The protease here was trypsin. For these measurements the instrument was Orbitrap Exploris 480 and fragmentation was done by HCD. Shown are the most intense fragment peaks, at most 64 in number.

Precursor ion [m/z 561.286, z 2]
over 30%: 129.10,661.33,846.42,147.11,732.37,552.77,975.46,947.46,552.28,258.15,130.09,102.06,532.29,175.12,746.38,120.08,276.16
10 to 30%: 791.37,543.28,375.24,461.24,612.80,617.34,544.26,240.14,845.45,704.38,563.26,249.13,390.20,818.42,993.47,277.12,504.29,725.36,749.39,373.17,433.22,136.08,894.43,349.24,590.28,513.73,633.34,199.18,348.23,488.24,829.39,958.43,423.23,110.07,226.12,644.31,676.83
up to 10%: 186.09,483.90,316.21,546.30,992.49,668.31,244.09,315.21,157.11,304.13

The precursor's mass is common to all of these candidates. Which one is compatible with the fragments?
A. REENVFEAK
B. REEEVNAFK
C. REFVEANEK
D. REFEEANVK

Choice C (REFVEANEK). Ion types: b and y; matched: 3 for A, 4 for B, 12 for C and 4 for D.

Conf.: confident
Marked peaks: E immonium (102.06), F immonium (120.08), y1-H2O (129.10), y1-NH3 (130.09), y1 (147.11), int AN (186.09), int NE (244.09), int EF-CO (249.13), y2-H2O (258.15), y2 (276.16), int EF (277.12), y3-NH3 (373.17), y3 (390.20), b3 (433.22), y4 (461.24), b8++ (488.24), a4 (504.29), b4 (532.29), parent-H2O++ (552.28), parent-NH3++ (552.77), y5 (590.28), a5 (633.34), b5-NH3 (644.31), b5 (661.33), a6 (704.38), b6 (732.37), a7 (818.42), b7-NH3 (829.39), b7 (846.42), y8-H2O (947.46), b8-NH3 (958.43), b8 (975.46)